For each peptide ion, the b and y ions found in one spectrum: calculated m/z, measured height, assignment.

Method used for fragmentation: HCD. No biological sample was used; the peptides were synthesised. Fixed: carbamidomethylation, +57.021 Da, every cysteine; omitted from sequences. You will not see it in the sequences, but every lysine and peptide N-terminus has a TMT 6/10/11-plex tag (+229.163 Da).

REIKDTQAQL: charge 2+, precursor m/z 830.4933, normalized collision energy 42
<peaks>
peak 132.102 / 2 <y1>
peak 260.160 / 2 <y2>
peak 386.271 / 16 <b1>
peak 515.314 / 6 <b2>
peak 550.845 / 100 <b5(2+)>
peak 601.369 / 11 <b6(2+)>
peak 628.398 / 5 <b3>
peak 665.398 / 37 <b7(2+)>
peak 700.917 / 22 <b8(2+)>
peak 764.946 / 11 <b9(2+)>
peak 1032.589 / 2 <y7>
peak 1100.683 / 7 <b5>
peak 1145.673 / 2 <y8>
peak 1201.730 / 3 <b6>
peak 1274.715 / 2 <y9>
peak 1329.789 / 4 <b7>
</peaks>

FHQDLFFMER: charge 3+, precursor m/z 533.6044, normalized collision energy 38
<peaks>
peak 175.119 / 18 <y1>
peak 257.652 / 9 <b2(2+)>
peak 291.639 / 1 <y4(2+)>
peak 304.162 / 3 <y2>
peak 321.682 / 16 <b3(2+)>
peak 377.239 / 26 <b1>
peak 379.195 / 100 <b4(2+)>
peak 435.202 / 14 <y3>
peak 435.737 / 8 <b5(2+)>
peak 509.271 / 2 <b6(2+)>
peak 514.298 / 34 <b2>
peak 582.270 / 31 <y4>
peak 642.356 / 2 <b3>
peak 729.339 / 31 <y5>
peak 757.383 / 10 <b4>
peak 842.423 / 14 <y6>
peak 870.467 / 2 <b5>
peak 957.450 / 10 <y7>
peak 1085.508 / 2 <y8>
</peaks>

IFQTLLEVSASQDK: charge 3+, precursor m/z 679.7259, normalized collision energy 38
<peaks>
peak 310.184 / 2 <y3(2+)>
peak 343.254 / 11 <b1>
peak 353.700 / 4 <y4(2+)>
peak 376.276 / 90 <y1>
peak 490.323 / 22 <b2>
peak 491.303 / 67 <y2>
peak 618.381 / 26 <b3>
peak 619.361 / 37 <y3>
peak 706.393 / 69 <y4>
peak 719.429 / 83 <b4>
peak 777.430 / 28 <y5>
peak 832.513 / 100 <b5>
peak 864.462 / 50 <y6>
peak 945.597 / 37 <b6>
peak 963.531 / 8 <y7>
peak 1074.640 / 45 <b7>
peak 1092.573 / 4 <y8>
peak 1173.708 / 4 <b8>
</peaks>